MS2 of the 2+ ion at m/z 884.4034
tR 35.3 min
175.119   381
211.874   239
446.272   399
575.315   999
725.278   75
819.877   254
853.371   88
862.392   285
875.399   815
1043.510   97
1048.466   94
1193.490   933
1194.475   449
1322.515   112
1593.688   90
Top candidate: EVMGATNPANADEGTIR + a sodium ion in place of a proton (+21.982 Da) (site open)
Estimated confidence: uncertain
Alternative assignments: none in contention
Neutral mass: 1766.792 Da
Fragment annotation:
y1: 175.119
y4: 446.272
y5: 575.315
b7: 725.278
precursor-H2O 2+: 875.399
y10: 1043.510
b12: 1193.490
b13: 1322.515
b16: 1593.688

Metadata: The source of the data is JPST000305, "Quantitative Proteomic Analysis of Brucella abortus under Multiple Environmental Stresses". The sample under study is from Brucella abortus. Sample details: strain: 104-M; material: cells. Digestion enzyme: trypsin. MS used: Q Exactive.